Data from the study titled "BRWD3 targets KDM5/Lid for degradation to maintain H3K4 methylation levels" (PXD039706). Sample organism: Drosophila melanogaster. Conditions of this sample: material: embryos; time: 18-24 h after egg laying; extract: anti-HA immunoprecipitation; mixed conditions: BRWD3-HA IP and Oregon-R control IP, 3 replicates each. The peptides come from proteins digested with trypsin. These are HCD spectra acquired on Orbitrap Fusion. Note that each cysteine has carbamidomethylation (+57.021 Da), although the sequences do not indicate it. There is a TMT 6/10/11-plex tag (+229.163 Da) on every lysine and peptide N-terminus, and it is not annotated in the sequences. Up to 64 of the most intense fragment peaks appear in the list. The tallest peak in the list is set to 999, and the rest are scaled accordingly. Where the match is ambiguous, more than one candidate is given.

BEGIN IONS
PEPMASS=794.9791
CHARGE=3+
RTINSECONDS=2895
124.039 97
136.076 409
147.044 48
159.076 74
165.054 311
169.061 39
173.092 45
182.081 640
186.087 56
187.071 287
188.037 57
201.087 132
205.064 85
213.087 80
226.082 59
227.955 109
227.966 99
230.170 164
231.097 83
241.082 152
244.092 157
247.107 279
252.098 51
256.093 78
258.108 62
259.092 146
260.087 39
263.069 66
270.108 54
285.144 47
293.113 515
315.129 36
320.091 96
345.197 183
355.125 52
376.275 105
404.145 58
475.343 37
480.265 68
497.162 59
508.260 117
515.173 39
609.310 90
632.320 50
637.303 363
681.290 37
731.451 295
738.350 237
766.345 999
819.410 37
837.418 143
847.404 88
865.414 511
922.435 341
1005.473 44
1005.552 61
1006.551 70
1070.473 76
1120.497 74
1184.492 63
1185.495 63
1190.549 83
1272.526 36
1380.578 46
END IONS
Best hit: DYEEVGM[+15.9949]DSGDGEGEGAEEY
Probability: 90%
Theoretical neutral mass: 2381.9168 Da; Explained intensity: 73%; Measured neutral mass: 2381.915 Da
Fragment assignments: Y immonium at 136.076, GE-CO internal at 159.076, GE-H2O internal at 169.061, AE-CO internal at 173.092, y1 at 182.081, GE internal at 187.071, AE internal at 201.087, GM[+15.9949] internal at 205.064, GEG-H2O internal at 226.082, intact tag at 230.170, EE-CO internal at 231.097, EE-H2O internal at 241.082, GEG internal at 244.092, EGA internal at 258.108, EE internal at 259.092, DSG internal at 260.087, M[+15.9949]D internal at 263.069, y2-H2O at 293.113, GEGA internal at 315.129, GM[+15.9949]D internal at 320.091, b1 at 345.197, a2 at 480.265, b2 at 508.260, a3 at 609.310, b3 at 637.303, a4 at 738.350, b4 at 766.345, a5 at 837.418, b5-H2O at 847.404, b5 at 865.414, b6 at 922.435, b7-CH4SO at 1005.473, b8-CH4SO at 1120.497, b8 at 1184.492, b8 13C at 1185.495